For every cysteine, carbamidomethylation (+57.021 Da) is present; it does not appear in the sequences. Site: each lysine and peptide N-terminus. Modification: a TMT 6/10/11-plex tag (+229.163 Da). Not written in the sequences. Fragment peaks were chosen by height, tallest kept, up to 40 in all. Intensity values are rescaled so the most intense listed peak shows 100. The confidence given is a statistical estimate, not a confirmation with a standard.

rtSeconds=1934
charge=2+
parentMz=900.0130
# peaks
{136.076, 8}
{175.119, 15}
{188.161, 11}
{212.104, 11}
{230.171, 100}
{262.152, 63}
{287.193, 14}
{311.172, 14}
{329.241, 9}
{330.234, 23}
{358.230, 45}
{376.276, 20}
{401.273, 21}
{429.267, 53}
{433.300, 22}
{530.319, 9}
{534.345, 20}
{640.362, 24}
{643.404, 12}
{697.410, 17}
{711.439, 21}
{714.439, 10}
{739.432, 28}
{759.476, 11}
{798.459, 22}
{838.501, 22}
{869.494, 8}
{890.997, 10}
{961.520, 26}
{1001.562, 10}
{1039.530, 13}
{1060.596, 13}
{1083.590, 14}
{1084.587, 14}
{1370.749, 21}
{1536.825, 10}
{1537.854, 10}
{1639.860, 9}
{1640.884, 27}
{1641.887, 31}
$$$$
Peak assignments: imm Y at 136.076, internal-PN at 212.104, whole tag at 230.171, b1 at 287.193, internal-PNV at 311.172, a2 at 330.234, b2 at 358.230, y1 at 376.276, a3 at 401.273, b3 at 429.267, y2 at 433.300, y3 at 534.345, b5 at 640.362, y4 at 697.410, a6 at 711.439, b6 at 739.432, y5 at 798.459, b7 at 838.501, y6 at 961.520, b8 at 1001.562, y7 at 1060.596, y10 at 1370.749
Best candidate: GAAPNVVYTYTGK
Confidence: firm, 99%
Could also be: n/a
Explained intensity: 66%
Taxon: Homo sapiens
Measured neutral mass: 1798.011 Da

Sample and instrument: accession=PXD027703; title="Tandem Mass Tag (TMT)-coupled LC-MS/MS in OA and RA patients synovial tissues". Sample: Homo sapiens. Sample details: run type: fraction series; material: synovial tissue; mixed groups: rheumatoid arthritis pools and osteoarthritis pools; extract: high pH reversed-phase peptide fraction. Proteins were proteolysed with trypsin. Note that the data were acquired on Q Exactive with HCD fragmentation.